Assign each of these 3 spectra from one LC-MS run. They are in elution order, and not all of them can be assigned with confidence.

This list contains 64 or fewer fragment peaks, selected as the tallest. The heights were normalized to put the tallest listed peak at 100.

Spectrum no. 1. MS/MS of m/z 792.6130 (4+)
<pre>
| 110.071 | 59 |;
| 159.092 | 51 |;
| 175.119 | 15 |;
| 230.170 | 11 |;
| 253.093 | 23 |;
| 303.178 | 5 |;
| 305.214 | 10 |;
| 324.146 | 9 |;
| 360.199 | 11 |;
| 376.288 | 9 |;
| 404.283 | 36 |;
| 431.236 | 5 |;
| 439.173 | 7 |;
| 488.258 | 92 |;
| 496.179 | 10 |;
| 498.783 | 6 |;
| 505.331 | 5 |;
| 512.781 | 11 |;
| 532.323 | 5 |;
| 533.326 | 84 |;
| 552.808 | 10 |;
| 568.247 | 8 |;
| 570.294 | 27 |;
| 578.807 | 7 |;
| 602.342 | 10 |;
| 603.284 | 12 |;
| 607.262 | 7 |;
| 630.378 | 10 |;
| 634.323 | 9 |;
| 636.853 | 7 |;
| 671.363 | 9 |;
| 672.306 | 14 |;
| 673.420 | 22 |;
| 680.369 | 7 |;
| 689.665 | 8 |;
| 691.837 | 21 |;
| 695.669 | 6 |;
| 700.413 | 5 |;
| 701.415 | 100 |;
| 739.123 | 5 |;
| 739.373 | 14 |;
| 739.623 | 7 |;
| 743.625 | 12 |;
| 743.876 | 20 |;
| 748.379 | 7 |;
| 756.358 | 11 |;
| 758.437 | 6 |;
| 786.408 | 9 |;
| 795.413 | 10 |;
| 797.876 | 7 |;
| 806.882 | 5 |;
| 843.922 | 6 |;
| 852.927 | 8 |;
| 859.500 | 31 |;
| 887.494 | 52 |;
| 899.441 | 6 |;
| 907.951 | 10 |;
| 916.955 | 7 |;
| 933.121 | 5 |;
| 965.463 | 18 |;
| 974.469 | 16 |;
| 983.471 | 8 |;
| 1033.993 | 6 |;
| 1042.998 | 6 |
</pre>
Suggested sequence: (tmtpro)-VEPAWHDQDETSS(ph)VK(tmtpro)S(ph)DGAGGAR (confidence 0.55) or (tmtpro)-VEPAWHDQDETS(ph)SVK(tmtpro)S(ph)DGAGGAR (confidence 0.25) or (tmtpro)-VEPAWHDQDET(ph)SSVK(tmtpro)S(ph)DGAGGAR (confidence 0.15)
The site of the modification is ambiguous.
Marked peaks for the leading candidate:
<pre>
| 110.071 | 59 | = imm H;
| 159.092 | 51 | = imm W;
| 175.119 | 15 | = y1;
| 230.170 | 11 | = unassigned;
| 253.093 | 23 | = int HD;
| 303.178 | 5 | = y3;
| 305.214 | 10 | = cleaved tag;
| 324.146 | 9 | = int WH;
| 360.199 | 11 | = y4;
| 376.288 | 9 | = a1;
| 404.283 | 36 | = b1;
| 431.236 | 5 | = y5;
| 439.173 | 7 | = int WHD;
| 488.258 | 92 | = y6;
| 496.179 | 10 | = int HDQD;
| 498.783 | 6 | = unassigned;
| 505.331 | 5 | = a2;
| 512.781 | 11 | = b6^2+;
| 532.323 | 5 | = unassigned;
| 533.326 | 84 | = b2;
| 552.808 | 10 | = y9-98^2+;
| 568.247 | 8 | = unassigned;
| 570.294 | 27 | = b7^2+;
| 578.807 | 7 | = unassigned;
| 602.342 | 10 | = y10-98^2+;
| 603.284 | 12 | = y7;
| 607.262 | 7 | = int PAWHD;
| 630.378 | 10 | = b3;
| 634.323 | 9 | = b8^2+;
| 636.853 | 7 | = unassigned;
| 671.363 | 9 | = unassigned;
| 672.306 | 14 | = y8-98;
| 673.420 | 22 | = a4;
| 680.369 | 7 | = unassigned;
| 689.665 | 8 | = unassigned;
| 691.837 | 21 | = b9^2+;
| 695.669 | 6 | = unassigned;
| 700.413 | 5 | = unassigned;
| 701.415 | 100 | = b4;
| 739.123 | 5 | = unassigned;
| 739.373 | 14 | = unassigned;
| 739.623 | 7 | = unassigned;
| 743.625 | 12 | = unassigned;
| 743.876 | 20 | = unassigned;
| 748.379 | 7 | = unassigned;
| 756.358 | 11 | = b10^2+;
| 758.437 | 6 | = unassigned;
| 786.408 | 9 | = int SS(ph)VK(tmtpro);
| 795.413 | 10 | = unassigned;
| 797.876 | 7 | = b11-18^2+;
| 806.882 | 5 | = b11^2+;
| 843.922 | 6 | = unassigned;
| 852.927 | 8 | = unassigned;
| 859.500 | 31 | = a5;
| 887.494 | 52 | = b5;
| 899.441 | 6 | = unassigned;
| 907.951 | 10 | = unassigned;
| 916.955 | 7 | = unassigned;
| 933.121 | 5 | = unassigned;
| 965.463 | 18 | = unassigned;
| 974.469 | 16 | = unassigned;
| 983.471 | 8 | = unassigned;
| 1033.993 | 6 | = unassigned;
| 1042.998 | 6 | = unassigned
</pre>

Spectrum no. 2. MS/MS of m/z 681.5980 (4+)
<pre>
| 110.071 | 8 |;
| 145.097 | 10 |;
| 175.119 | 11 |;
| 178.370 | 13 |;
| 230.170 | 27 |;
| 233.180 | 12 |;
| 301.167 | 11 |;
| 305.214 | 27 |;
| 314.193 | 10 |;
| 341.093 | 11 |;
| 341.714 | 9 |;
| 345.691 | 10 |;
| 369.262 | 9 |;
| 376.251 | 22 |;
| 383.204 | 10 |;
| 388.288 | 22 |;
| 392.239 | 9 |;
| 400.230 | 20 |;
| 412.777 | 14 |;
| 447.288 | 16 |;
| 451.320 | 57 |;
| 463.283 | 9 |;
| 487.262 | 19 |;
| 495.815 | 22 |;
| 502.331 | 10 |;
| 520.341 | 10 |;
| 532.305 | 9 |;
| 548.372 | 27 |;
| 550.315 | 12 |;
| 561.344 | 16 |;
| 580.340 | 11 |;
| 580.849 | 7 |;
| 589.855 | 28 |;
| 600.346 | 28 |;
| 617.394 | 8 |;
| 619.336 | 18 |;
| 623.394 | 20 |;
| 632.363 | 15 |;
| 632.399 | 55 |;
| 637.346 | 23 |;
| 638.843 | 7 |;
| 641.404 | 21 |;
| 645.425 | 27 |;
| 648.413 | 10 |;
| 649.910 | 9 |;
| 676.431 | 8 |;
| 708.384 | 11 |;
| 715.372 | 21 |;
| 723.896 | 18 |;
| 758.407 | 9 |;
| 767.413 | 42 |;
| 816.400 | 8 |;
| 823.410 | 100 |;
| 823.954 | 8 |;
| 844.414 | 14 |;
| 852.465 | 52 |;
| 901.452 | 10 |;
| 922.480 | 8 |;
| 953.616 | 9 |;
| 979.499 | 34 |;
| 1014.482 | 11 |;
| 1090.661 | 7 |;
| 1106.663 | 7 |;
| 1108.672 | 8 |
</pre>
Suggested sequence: (tmtpro)-ASSSADVGISK(tmtpro)S(ph)TEDLSPQR (confidence 0.65) or (tmtpro)-ASSSADVGISK(tmtpro)ST(ph)EDLSPQR (confidence 0.35)
The site of the modification is ambiguous.
Marked peaks for the leading candidate:
<pre>
| 110.071 | 8 | = unassigned;
| 145.097 | 10 | = unassigned;
| 175.119 | 11 | = y1;
| 178.370 | 13 | = unassigned;
| 230.170 | 27 | = unassigned;
| 233.180 | 12 | = unassigned;
| 301.167 | 11 | = unassigned;
| 305.214 | 27 | = cleaved tag;
| 314.193 | 10 | = unassigned;
| 341.093 | 11 | = unassigned;
| 341.714 | 9 | = unassigned;
| 345.691 | 10 | = unassigned;
| 369.262 | 9 | = unassigned;
| 376.251 | 22 | = b1;
| 383.204 | 10 | = y3-17;
| 388.288 | 22 | = unassigned;
| 392.239 | 9 | = unassigned;
| 400.230 | 20 | = y3;
| 412.777 | 14 | = unassigned;
| 447.288 | 16 | = unassigned;
| 451.320 | 57 | = unassigned;
| 463.283 | 9 | = b2;
| 487.262 | 19 | = y4;
| 495.815 | 22 | = unassigned;
| 502.331 | 10 | = int SK(tmtpro)-18;
| 520.341 | 10 | = int SK(tmtpro);
| 532.305 | 9 | = b3-18;
| 548.372 | 27 | = unassigned;
| 550.315 | 12 | = b3;
| 561.344 | 16 | = unassigned;
| 580.340 | 11 | = unassigned;
| 580.849 | 7 | = unassigned;
| 589.855 | 28 | = unassigned;
| 600.346 | 28 | = y5;
| 617.394 | 8 | = unassigned;
| 619.336 | 18 | = b4-18;
| 623.394 | 20 | = unassigned;
| 632.363 | 15 | = unassigned;
| 632.399 | 55 | = unassigned;
| 637.346 | 23 | = b4;
| 638.843 | 7 | = unassigned;
| 641.404 | 21 | = unassigned;
| 645.425 | 27 | = unassigned;
| 648.413 | 10 | = unassigned;
| 649.910 | 9 | = unassigned;
| 676.431 | 8 | = unassigned;
| 708.384 | 11 | = b5;
| 715.372 | 21 | = y6;
| 723.896 | 18 | = y10-98^2+;
| 758.407 | 9 | = unassigned;
| 767.413 | 42 | = y11-98^2+;
| 816.400 | 8 | = y11^2+;
| 823.410 | 100 | = b6;
| 823.954 | 8 | = y12-98^2+;
| 844.414 | 14 | = y7;
| 852.465 | 52 | = y13-98^2+;
| 901.452 | 10 | = y13^2+;
| 922.480 | 8 | = b7;
| 953.616 | 9 | = unassigned;
| 979.499 | 34 | = b8;
| 1014.482 | 11 | = y9-98;
| 1090.661 | 7 | = unassigned;
| 1106.663 | 7 | = unassigned;
| 1108.672 | 8 | = unassigned
</pre>

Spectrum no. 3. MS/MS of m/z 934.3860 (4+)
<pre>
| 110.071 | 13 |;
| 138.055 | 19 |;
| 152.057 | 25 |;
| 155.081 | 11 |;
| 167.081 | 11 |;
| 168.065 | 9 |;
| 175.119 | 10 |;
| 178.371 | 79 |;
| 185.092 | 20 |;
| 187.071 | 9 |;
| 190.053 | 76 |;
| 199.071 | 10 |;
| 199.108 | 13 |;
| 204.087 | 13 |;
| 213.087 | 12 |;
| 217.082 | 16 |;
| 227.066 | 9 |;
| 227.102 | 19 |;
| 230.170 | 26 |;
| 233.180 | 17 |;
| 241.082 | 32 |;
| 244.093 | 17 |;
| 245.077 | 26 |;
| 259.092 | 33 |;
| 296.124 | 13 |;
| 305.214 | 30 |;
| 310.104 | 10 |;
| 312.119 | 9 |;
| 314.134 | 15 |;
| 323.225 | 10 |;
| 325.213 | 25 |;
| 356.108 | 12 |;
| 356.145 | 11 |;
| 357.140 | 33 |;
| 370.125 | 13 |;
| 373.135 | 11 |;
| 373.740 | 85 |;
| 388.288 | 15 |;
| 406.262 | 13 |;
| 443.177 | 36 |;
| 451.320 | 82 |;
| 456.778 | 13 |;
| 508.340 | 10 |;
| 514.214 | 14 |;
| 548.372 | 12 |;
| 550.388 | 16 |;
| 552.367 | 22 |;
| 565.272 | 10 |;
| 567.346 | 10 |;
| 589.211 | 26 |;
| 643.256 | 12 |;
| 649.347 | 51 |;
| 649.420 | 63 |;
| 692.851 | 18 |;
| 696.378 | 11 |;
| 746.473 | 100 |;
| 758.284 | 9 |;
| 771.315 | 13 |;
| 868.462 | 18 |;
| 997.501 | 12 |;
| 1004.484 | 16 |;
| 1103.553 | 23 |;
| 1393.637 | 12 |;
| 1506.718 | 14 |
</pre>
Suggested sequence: (ac)-M(ox)EDPSEEAEQPS(ph)GDPGMGMDSVEAGDTTPPTK(tmtpro) (confidence 0.20) or (ac)-MEDPS(ph)EEAEQPSGDPGM(ox)GMDSVEAGDTTPPTK(tmtpro) (confidence 0.15) or something else (confidence 0.65)
The site of the modification is ambiguous.
Marked peaks for the leading candidate:
<pre>
| 110.071 | 13 | = unassigned;
| 138.055 | 19 | = unassigned;
| 152.057 | 25 | = unassigned;
| 155.081 | 11 | = unassigned;
| 167.081 | 11 | = unassigned;
| 168.065 | 9 | = unassigned;
| 175.119 | 10 | = unassigned;
| 178.371 | 79 | = unassigned;
| 185.092 | 20 | = unassigned;
| 187.071 | 9 | = unassigned;
| 190.053 | 76 | = b1;
| 199.071 | 10 | = unassigned;
| 199.108 | 13 | = unassigned;
| 204.087 | 13 | = unassigned;
| 213.087 | 12 | = unassigned;
| 217.082 | 16 | = unassigned;
| 227.066 | 9 | = unassigned;
| 227.102 | 19 | = unassigned;
| 230.170 | 26 | = unassigned;
| 233.180 | 17 | = unassigned;
| 241.082 | 32 | = unassigned;
| 244.093 | 17 | = int AGD;
| 245.077 | 26 | = unassigned;
| 259.092 | 33 | = unassigned;
| 296.124 | 13 | = int PSE-18;
| 305.214 | 30 | = cleaved tag;
| 310.104 | 10 | = unassigned;
| 312.119 | 9 | = unassigned;
| 314.134 | 15 | = int PSE;
| 323.225 | 10 | = unassigned;
| 325.213 | 25 | = y3^2+;
| 356.108 | 12 | = unassigned;
| 356.145 | 11 | = unassigned;
| 357.140 | 33 | = unassigned;
| 370.125 | 13 | = b3-64;
| 373.135 | 11 | = int EAGD;
| 373.740 | 85 | = y4^2+;
| 388.288 | 15 | = unassigned;
| 406.262 | 13 | = unassigned;
| 443.177 | 36 | = int PSEE;
| 451.320 | 82 | = y1;
| 456.778 | 13 | = unassigned;
| 508.340 | 10 | = unassigned;
| 514.214 | 14 | = int PSEEA;
| 548.372 | 12 | = unassigned;
| 550.388 | 16 | = unassigned;
| 552.367 | 22 | = y2;
| 565.272 | 10 | = unassigned;
| 567.346 | 10 | = unassigned;
| 589.211 | 26 | = int PGMGMD;
| 643.256 | 12 | = int PSEEAE;
| 649.347 | 51 | = unassigned;
| 649.420 | 63 | = y3;
| 692.851 | 18 | = unassigned;
| 696.378 | 11 | = unassigned;
| 746.473 | 100 | = y4;
| 758.284 | 9 | = unassigned;
| 771.315 | 13 | = unassigned;
| 868.462 | 18 | = unassigned;
| 997.501 | 12 | = unassigned;
| 1004.484 | 16 | = unassigned;
| 1103.553 | 23 | = unassigned;
| 1393.637 | 12 | = unassigned;
| 1506.718 | 14 | = unassigned
</pre>

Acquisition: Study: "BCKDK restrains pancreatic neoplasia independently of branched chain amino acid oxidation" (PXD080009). Species sampled: Mus musculus. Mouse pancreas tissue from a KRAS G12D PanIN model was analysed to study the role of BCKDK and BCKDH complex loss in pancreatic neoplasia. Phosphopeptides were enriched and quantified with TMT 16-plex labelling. Digestion: trypsin. Fragmentation: HCD; instrument: Orbitrap Fusion Lumos.